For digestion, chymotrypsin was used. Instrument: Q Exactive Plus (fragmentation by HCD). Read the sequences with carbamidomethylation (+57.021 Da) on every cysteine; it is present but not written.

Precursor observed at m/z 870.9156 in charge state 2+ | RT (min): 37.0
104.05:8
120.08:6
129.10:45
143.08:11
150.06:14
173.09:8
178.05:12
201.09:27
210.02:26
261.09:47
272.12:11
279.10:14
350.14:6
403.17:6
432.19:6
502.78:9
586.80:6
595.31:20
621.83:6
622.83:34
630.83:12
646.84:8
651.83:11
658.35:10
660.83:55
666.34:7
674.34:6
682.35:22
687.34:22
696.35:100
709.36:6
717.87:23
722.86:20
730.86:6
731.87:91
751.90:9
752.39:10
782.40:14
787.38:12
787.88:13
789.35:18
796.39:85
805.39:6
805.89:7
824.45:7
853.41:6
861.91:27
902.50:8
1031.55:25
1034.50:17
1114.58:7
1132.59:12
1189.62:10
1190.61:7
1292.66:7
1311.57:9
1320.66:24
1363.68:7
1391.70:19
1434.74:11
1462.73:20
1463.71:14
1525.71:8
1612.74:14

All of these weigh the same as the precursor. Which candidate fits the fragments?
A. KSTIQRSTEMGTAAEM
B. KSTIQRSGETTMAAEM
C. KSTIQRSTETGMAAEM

Pick C, KSTIQRSTETGMAAEM. Matched b and y ion counts: 15 for A, 15 for B and 18 for C.

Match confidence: 99%
Assigned peaks:
150.06 y1
279.10 y2
350.14 y3
1311.57 y12
1525.71 y14
1612.74 y15
902.50 b8
1031.55 b9
1132.59 b10
1189.62 b11
595.31 b11^2+
1320.66 b12
660.83 b12^2+
1391.70 b13
696.35 b13^2+
1462.73 b14
731.87 b14^2+
796.39 b15^2+
261.09 y2-18
403.17 y4-18
1114.58 b10-18
586.80 b11-17^2+
651.83 b12-18^2+
687.34 b13-18^2+
722.86 b14-18^2+
787.38 b15-18^2+
787.88 b15-17^2+
1292.66 a12
1434.74 a14
861.91 precursor-18^2+
143.08 internal AA
173.09 internal AE-28
201.09 internal AE
272.12 internal AAE
104.05 imm M